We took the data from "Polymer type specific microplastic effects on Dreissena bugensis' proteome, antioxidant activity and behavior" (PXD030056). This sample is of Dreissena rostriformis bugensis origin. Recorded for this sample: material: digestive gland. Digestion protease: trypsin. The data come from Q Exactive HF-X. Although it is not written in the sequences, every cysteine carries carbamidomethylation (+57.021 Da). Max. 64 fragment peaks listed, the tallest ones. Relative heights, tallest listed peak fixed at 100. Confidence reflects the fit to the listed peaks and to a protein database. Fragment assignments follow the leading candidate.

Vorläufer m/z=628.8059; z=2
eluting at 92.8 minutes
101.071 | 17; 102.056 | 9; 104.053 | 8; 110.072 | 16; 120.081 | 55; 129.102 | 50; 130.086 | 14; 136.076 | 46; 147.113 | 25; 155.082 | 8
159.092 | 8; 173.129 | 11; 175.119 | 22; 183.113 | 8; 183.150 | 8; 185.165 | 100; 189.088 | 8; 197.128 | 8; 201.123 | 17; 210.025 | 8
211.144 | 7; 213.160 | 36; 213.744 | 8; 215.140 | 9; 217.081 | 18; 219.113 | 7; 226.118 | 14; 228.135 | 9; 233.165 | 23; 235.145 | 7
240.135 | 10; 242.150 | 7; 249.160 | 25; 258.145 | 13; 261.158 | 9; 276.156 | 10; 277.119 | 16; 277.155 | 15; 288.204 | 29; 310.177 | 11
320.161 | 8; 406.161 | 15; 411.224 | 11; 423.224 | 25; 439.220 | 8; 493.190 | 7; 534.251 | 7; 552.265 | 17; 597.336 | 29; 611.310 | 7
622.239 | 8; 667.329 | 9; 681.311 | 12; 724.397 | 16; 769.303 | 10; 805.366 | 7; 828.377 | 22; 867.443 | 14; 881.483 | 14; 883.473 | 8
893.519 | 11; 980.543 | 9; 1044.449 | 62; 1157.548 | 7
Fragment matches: 147.113 y(1) | 276.156 y(2) | 423.224 y(3) | 552.265 y(4) | 681.311 y(5) | 828.377 y(6) | 1044.449 y(8) | 1157.548 y(9) | 213.160 b(2) | 129.102 y(1)-H2O | 130.086 y(1)-NH3 | 258.145 y(2)-H2O | 534.251 y(4)-H2O | 411.224 b(4)-H2O | 185.165 a(2) | 406.161 internal EFE | 493.190 internal SEFE | 102.056 imm(E) | 120.081 imm(F)
Putative IDs: {"VLSEFEEFEK": 0.99}
Formula: C58H85N11O20
Theoretical neutral mass: 1255.5972 Da
Intensity explained: 46%
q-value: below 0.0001
Protein match: UTP--glucose-1-phosphate uridylyltransferase (DPMN_088447, A0A9D4QXW2)
Position in protein: 53-62
Neutral mass: 1255.597 Da
Order not fixed by the main ion series: S3-E4